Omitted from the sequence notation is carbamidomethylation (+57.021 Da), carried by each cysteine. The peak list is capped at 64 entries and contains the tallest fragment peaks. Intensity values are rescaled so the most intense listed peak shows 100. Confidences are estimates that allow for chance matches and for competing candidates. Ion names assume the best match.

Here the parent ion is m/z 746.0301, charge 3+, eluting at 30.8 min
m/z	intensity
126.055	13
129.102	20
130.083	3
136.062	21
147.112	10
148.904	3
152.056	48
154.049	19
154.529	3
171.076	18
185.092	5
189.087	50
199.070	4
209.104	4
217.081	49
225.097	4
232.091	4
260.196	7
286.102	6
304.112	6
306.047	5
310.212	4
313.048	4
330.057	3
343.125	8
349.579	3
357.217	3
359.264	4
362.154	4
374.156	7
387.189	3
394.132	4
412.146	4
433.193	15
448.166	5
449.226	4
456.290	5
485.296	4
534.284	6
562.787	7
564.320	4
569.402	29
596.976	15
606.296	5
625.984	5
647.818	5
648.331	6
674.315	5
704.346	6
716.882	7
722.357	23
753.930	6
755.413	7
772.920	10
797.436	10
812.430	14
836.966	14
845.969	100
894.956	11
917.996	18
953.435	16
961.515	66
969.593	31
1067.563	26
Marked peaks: 147.112 = y1, 260.196 = y2, 359.264 = y3, 569.402 = y5, 1067.563 = y9, 534.284 = y9++, 894.956 = y17++, 217.081 = b2, 304.112 = b3, 448.166 = b5, 129.102 = y1-H2O, 969.593 = y9-H3PO4, 485.296 = y9-H3PO4++, 753.930 = y15-H3PO4++, 797.436 = y16-H3PO4++, 845.969 = y17-H3PO4++, 917.996 = y19-H3PO4++, 961.515 = y20-H3PO4++, 199.070 = b2-H2O, 286.102 = b3-H2O, 343.125 = b4-H2O, 189.087 = a2, 185.092 = internal SP, 225.097 = internal HS, 232.091 = internal SGS, 310.212 = internal PLV
Ranked matches:
- SESGSPSAGGHSKPPHS[+79.9663]PLVLK (fairly confident)
PTMs: phosphorylation on S17
Share of listed intensity explained: 59%
Backbone bonds with an ion: 8 of 21
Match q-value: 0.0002
From protein: Myc proto-oncogene protein (MYC, P01106)
Protein positions: 292-313
Protein's organism: Homo sapiens
Precursor neutral mass: 2235.068 Da
Residues the ladder does not order: S1-E2, G4-S5, P6-K13, P14-S17, P18-L19

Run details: Sample organism: Homo sapiens. The sample: material: cancer cell line. The protease here was trypsin. MS used: Q Exactive Plus.